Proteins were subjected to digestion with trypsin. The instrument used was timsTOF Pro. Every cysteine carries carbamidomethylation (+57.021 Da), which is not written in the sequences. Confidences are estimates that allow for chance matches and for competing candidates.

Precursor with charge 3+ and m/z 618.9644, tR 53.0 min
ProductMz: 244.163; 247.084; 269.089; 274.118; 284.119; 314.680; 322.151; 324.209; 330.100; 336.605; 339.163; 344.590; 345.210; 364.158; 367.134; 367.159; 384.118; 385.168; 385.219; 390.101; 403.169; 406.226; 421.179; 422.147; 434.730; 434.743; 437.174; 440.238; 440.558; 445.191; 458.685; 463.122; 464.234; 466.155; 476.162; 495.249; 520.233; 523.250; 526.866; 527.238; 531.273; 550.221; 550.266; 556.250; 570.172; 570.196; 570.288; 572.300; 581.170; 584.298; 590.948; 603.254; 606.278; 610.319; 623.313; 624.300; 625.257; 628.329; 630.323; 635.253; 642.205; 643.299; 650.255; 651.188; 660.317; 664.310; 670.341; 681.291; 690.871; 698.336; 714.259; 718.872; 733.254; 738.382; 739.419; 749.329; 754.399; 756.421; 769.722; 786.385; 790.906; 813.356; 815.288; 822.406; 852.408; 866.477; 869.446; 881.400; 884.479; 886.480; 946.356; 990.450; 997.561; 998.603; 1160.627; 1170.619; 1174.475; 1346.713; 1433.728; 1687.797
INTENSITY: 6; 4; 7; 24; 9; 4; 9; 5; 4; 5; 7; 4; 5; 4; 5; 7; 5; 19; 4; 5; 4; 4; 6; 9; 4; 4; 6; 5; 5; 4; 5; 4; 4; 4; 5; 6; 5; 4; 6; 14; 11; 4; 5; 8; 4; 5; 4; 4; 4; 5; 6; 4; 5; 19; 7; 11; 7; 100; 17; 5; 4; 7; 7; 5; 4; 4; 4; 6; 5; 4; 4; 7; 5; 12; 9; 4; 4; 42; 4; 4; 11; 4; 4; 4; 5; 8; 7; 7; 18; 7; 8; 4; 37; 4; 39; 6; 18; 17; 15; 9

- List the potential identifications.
  NCFSWYLQKPGETPK, probability 0.99

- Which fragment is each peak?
  y6 = 628.33, y7 = 756.42, y10 = 1160.63, y9 = 997.56, y6-18 = 610.32, int. PGET = 385.17, y8 = 884.48, y11 = 1346.71, y12 = 1433.73, y5 = 531.27, y13^2 = 790.91, b3 = 422.15, y8-18 = 866.48, y2 = 244.16, y3 = 345.21, int. SWYL = 550.27, y10-17^2 = 572.30, a2 = 247.08

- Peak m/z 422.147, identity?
  The peak at m/z 422.147 is b3: the first 3 residues (NCF), charge 1+.

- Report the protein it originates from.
  Ig-like domain-containing protein (A0A8C1LE24, Cyprinus carpio), residues 70 to 84; it is shared, with other genes numbering 7.

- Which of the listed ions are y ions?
  y2, y3, y5, y6, y7, y8, y9, y10, y11, y12 and y13.